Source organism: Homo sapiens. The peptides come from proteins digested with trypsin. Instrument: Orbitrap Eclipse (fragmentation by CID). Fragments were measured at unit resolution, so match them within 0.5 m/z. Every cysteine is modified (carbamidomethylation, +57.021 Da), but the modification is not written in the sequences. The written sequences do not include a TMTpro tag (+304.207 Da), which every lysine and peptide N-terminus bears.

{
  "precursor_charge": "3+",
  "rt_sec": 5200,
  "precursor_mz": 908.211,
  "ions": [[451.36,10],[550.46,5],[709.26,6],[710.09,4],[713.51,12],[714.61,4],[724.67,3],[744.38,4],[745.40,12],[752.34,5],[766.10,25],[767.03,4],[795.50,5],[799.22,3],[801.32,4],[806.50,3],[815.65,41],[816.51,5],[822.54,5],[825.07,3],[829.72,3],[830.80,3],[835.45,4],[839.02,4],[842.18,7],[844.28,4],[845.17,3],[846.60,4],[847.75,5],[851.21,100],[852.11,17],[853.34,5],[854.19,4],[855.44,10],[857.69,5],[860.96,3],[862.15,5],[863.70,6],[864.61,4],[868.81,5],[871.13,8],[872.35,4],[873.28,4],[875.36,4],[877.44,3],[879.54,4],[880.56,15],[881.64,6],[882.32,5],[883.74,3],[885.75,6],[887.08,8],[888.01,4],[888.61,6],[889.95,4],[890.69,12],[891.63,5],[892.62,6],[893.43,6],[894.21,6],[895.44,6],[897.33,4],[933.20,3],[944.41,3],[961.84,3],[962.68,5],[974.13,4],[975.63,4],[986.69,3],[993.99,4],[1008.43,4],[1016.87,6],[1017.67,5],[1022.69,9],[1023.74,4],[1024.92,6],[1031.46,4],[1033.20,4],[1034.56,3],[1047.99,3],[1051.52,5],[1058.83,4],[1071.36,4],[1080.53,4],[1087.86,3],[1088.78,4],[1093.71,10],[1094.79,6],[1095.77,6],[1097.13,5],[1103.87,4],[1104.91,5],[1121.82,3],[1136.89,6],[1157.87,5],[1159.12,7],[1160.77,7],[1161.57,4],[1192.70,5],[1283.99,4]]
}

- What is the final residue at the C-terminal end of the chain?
  Residue: lysine (K).

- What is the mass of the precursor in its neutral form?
  2721.611 Da = 3 × (m/z − 1.00728).

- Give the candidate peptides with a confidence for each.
  LLSYHVSAQNLVAIPVYVK (0.98)

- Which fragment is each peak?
  451.36 (y1), 550.46 (y2), 713.51 (y3), 714.61 (y3 iso1), 766.10 (b11^2+), 815.65 (b12^2+), 851.21 (b13^2+), 890.69 (a5), 1022.69 (y6), 1023.74 (y6 iso1), 1093.71 (y7), 1094.79 (y7 iso1), 1192.70 (y8)